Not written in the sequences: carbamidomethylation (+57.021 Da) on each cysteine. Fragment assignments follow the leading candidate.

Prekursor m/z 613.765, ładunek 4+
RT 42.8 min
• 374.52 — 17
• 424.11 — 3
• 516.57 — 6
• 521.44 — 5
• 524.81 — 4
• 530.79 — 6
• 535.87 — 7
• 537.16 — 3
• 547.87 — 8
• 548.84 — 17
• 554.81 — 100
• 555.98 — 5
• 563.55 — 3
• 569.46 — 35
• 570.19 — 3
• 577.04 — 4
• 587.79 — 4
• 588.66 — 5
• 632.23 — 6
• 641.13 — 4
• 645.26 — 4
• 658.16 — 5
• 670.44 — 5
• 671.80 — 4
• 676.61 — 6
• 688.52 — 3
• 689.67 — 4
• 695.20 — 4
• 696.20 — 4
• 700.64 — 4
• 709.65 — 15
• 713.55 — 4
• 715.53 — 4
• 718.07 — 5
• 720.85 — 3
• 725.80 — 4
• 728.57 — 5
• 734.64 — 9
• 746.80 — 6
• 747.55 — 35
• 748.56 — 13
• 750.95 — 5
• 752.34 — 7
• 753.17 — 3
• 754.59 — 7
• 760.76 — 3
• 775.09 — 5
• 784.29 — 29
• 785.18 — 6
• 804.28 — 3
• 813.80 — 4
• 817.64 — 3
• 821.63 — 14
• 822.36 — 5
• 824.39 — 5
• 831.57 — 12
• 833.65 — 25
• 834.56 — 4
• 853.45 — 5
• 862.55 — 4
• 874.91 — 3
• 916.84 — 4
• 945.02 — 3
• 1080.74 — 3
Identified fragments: {"521.44": "y4", "747.55": "y6 +PE", "374.52": "y6²⁺", "862.55": "y7 +D", "734.64": "y12²⁺", "784.29": "y13²⁺ +V", "833.65": "y14²⁺ +V", "569.46": "b10²⁺", "748.56": "y6+i"}
Proposed sequence: TPEVTCVVVDVSHEDPEVQFK with a calcium ion in place of two protons (+37.947 Da); the site is not settled
Match confidence: 0.40
Lower-ranked matches: -

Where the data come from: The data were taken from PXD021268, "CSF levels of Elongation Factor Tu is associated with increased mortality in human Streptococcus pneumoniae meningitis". Sample from Homo sapiens. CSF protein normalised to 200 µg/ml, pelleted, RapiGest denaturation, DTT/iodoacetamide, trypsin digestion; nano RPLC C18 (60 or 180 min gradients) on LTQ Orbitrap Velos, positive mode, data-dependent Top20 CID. Recorded for this sample: material: cerebrospinal fluid; clinical group: pneumococcal meningitis; time: hospital admission, before antibiotics. The protein sample was treated with trypsin for digestion. For these spectra the fragmentation method was CID. Fragment m/z values are accurate only to about 0.5.